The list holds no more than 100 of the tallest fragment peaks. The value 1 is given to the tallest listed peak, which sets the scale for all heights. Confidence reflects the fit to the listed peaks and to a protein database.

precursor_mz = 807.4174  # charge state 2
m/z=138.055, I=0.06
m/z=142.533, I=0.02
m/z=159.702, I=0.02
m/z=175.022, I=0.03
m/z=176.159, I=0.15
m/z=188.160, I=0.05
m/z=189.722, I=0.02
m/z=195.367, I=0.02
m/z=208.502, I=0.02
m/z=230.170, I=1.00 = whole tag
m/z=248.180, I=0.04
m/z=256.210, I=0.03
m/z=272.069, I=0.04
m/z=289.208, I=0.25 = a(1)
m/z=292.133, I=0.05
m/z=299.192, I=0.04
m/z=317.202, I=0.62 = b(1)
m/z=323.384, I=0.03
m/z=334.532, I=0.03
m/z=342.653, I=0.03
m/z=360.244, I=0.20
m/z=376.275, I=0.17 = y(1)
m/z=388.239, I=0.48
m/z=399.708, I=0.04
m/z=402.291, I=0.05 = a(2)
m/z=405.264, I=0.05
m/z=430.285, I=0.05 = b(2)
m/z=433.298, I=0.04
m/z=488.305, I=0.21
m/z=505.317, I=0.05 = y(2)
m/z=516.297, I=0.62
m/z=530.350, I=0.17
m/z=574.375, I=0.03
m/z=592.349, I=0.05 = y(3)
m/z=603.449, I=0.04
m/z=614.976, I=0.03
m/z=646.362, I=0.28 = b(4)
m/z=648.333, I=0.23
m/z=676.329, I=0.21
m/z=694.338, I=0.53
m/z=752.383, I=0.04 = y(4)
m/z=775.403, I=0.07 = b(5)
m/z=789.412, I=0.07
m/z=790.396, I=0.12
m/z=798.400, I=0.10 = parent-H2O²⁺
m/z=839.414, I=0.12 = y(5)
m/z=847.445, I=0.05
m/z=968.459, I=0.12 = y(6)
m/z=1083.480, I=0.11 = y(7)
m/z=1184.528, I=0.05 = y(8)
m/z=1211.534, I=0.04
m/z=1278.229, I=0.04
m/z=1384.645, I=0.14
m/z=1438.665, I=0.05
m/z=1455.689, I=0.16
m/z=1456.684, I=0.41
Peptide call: [TMT6plex]-SLTDESC[Carbamidomethyl]SEK[TMT6plex]
Conf.: very likely
Modified residues: a TMT 6/10/11-plex tag on the N-terminus, carbamidomethylation on C7 and a TMT 6/10/11-plex tag on K10; Chemical formula: C60[13C]8H114N14[15N]2O26S; Explained intensity: 40%; Cleavages seen: 9 of 9; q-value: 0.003; Species: Homo sapiens; Precursor neutral mass: 1612.820 Da; Specificity: one end was not made by the enzyme

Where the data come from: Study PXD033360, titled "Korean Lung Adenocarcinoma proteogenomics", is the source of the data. Species: Homo sapiens. Sample conditions: material: lung tissue; clinical group: never-smoker lung adenocarcinoma without EGFR or ALK alteration; extract: tryptic peptides, high-pH reversed-phase fraction, global proteome; fraction: 23. Peptides were generated by digestion with trypsin. Acquisition: HCD on Q Exactive.